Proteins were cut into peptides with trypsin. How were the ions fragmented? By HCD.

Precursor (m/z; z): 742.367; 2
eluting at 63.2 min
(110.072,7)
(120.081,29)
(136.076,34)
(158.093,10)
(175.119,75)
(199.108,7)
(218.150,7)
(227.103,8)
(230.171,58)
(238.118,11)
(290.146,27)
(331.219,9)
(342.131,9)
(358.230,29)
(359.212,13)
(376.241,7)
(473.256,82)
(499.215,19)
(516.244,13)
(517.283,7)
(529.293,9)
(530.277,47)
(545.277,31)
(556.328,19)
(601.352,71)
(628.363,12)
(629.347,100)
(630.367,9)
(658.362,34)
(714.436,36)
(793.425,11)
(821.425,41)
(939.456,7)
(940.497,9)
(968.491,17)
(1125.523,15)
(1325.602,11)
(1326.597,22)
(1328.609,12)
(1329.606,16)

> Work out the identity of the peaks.
y(1) (175.119) | whole tag (230.171) | b(5) (821.425) | b(4) (658.362) | imm Y (136.076) | b(3) (545.277) | imm F (120.081) | y(2) (290.146) | y(4)-NH3 (499.215) | b(6) (968.491) | y(9) (1125.523) | y(4) (516.244) | b(1) (359.212) | a(5) (793.425) | y(1)-NH3 (158.093) | a(1) (331.219) | a(4) (630.367) | a(6) (940.497) | internal PED (342.131) | a(3) (517.283) | y(7) (939.456)

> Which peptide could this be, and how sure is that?
(+229.16)-EGELYFPEDR 0.99

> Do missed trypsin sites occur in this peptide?
None were missed.